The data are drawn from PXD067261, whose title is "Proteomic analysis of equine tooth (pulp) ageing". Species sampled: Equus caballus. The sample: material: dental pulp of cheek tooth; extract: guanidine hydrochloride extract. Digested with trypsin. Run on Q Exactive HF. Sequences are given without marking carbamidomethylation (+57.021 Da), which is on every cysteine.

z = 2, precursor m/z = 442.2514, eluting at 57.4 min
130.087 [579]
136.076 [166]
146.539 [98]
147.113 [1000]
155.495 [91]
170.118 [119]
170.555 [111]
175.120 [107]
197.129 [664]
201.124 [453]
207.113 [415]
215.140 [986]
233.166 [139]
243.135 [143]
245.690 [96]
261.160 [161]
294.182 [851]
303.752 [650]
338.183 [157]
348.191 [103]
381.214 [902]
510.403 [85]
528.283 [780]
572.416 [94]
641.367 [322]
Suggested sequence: ELIFSFK
Chance of being right: 99%
Mods: none | Share of listed intensity explained: 64% | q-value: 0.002 | Observed mass: 882.488 Da
What each peak is: 147.113 -> y_1 | 215.140 -> a_2 | 381.214 -> y_3 | 294.182 -> y_2 | 528.283 -> y_4 | 130.087 -> y_1-NH3 | 641.367 -> y_5 | 261.160 -> internal IF | 243.135 -> b_2 | 233.166 -> internal IF-CO | 348.191 -> internal IFS